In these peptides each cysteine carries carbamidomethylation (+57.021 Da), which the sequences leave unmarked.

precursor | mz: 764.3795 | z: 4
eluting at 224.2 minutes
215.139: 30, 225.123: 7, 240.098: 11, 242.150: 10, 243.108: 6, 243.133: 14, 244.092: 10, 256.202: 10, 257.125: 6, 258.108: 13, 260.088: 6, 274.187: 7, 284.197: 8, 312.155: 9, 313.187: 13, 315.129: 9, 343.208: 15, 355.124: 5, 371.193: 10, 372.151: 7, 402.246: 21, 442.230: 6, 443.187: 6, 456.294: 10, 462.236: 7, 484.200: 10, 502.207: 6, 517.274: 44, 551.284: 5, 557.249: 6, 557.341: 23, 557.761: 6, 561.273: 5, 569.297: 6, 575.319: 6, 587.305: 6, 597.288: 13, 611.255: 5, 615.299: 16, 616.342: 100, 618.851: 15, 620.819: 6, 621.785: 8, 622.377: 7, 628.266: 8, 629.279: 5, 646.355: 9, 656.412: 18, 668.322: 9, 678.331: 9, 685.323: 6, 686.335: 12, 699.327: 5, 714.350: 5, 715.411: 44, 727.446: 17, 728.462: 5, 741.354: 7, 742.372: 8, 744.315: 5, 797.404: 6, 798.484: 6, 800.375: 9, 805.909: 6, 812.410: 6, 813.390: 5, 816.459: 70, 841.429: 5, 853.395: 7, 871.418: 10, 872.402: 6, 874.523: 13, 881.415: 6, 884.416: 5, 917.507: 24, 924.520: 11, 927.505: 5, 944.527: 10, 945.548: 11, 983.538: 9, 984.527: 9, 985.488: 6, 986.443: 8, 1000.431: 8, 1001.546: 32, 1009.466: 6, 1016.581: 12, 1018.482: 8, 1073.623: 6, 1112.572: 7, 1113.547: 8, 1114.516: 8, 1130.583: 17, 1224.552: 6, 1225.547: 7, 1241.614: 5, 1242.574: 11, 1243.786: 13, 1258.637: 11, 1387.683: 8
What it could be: {"EISN(+0.98)GIANADQQLAQLEQEGQTVVDQVR": "highly likely"}
Modifications: deamidation on N4
Calculated mass: 3053.4902 Da
Precursor mass error: -0.4 ppm
Explained intensity: 59%
Cleavages seen: 16 of 27
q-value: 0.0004
Measured neutral mass: 3053.489 Da
Labelled peaks: [(215.14, "a2"), (225.12, "b2-H2O"), (240.10, "int(EQ-H2O)"), (242.15, "int(QL)"), (243.13, "b2"), (244.09, "int(DQ)"), (257.13, "int(QQ)"), (258.11, "int(EQ)"), (260.09, "int(SN(+0.98)G)"), (274.19, "y2"), (312.16, "b3-H2O"), (313.19, "int(QLA)"), (315.13, "int(ADQ)"), (371.19, "int(QLE)"), (372.15, "int(DQQ)"), (402.25, "y3"), (442.23, "int(AQLE)"), (443.19, "int(ADQQ)"), (484.20, "b5-H2O"), (517.27, "y4"), (587.31, "a6"), (597.29, "b6-H2O"), (615.30, "b6"), (616.34, "y5"), (620.82, "y11-H2O²⁺"), (668.32, "b7-H2O"), (686.34, "b7"), (715.41, "y6"), (742.37, "y13-NH3²⁺"), (800.38, "b8"), (805.91, "y14-H2O²⁺"), (816.46, "y7"), (841.43, "y15-H2O²⁺"), (871.42, "b9"), (986.44, "b10"), (1001.55, "y9"), (1112.57, "y10-H2O"), (1113.55, "y10-NH3"), (1130.58, "y10"), (1224.55, "b12-H2O"), (1225.55, "b12-H2O M+1"), (1241.61, "y11-NH3"), (1258.64, "y11"), (1387.68, "y12")]

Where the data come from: The digest was prepared with trypsin. The instrument in this experiment was Q Exactive; ions were fragmented by HCD.